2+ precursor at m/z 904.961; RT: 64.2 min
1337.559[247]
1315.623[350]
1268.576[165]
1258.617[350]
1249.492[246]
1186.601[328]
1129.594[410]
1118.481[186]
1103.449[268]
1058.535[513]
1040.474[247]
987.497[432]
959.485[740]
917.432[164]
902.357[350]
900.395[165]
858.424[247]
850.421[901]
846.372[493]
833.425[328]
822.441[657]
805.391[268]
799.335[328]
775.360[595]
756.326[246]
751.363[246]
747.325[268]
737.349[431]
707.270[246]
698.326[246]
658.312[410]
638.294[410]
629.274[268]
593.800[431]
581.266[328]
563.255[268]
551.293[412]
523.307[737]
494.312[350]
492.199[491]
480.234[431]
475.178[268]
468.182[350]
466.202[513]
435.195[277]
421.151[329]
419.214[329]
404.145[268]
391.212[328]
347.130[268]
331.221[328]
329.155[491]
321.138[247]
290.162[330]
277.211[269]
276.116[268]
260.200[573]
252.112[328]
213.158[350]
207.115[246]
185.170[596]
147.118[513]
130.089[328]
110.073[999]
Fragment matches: 260.20 is y2 +IK, 822.44 is y7, 959.49 is y8 +H, 1129.59 is y10 +GL, 213.16 is b2 +VL, 551.29 is b5 +SNH, 737.35 is b7 +EG, 987.50 is b9 +LH, 1058.54 is b10 +A, 1186.60 is b11 +Q, 593.80 is b11++, 1315.62 is b12 +E, 658.31 is b12++, 775.36 is b14++ +YA, 130.09 is y1-NH3, 833.43 is b8-NH3, 466.20 is int. HAQE, 468.18 is int. SNHE, 110.07 is imm. H
Putative peptide: VLSNHEGLHAQEYAIK
Confidence: 99%
Lower-ranked matches: none
Modifications: none; Elemental formula: C80H125N23O25; Calculated monoisotopic mass: 1807.9217 Da; Intensity explained: 38%; Backbone bonds with an ion: 10 of 15; Observed mass: 1807.907 Da; Order not shown by the fragments: V1-L2, S3-H5, Y13-A14, I15-K16

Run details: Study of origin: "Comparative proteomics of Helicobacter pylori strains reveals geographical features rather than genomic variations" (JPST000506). Conditions of this sample: organism: Helicobacter pylori. Protein digestion was performed with trypsin.